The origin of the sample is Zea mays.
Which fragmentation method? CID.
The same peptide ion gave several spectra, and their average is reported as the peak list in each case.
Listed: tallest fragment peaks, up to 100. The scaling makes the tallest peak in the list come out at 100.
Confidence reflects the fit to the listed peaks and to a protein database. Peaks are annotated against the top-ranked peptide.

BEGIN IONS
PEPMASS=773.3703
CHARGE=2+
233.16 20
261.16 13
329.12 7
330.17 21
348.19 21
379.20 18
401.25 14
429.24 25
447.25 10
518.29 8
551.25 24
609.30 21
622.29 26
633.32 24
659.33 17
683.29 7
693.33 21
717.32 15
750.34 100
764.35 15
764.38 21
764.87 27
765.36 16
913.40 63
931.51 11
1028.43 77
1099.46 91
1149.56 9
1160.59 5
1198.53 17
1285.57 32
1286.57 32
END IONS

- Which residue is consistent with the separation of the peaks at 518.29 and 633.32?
  The observed gap, 115.03, agrees with the residue mass of aspartate (D), 115.03.

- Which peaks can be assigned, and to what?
  379.20 -> y3+, 551.25 -> y5+, 622.29 -> y6+, 693.33 -> y7+, 750.34 -> y8+, 913.40 -> y9+, 1028.43 -> y10+, 1099.46 -> y11+, 1198.53 -> y12+, 1285.57 -> y13+, 261.16 -> b2+, 348.19 -> b3+, 447.25 -> b4+, 518.29 -> b5+, 633.32 -> b6+, 330.17 -> b3-H2O+, 429.24 -> b4-H2O+, 233.16 -> a2+, 764.35 -> prec-H2O++, 1286.57 -> y13+ M+1

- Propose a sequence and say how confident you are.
  IFSVADYGAAGDGFR
Certainty: 99%

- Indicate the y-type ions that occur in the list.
  y3, y5, y6, y7, y8, y9, y10, y11, y12 and y13.

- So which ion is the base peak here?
  That peak, m/z 750.34, is y8+: the last 8 residues (GAAGDGFR), charge 1+.

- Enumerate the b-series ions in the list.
  b2, b3, b4, b5 and b6.

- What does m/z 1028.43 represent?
  m/z 1028.43 corresponds to y10+, i.e. the last 10 residues (DYGAAGDGFR), charge 1+.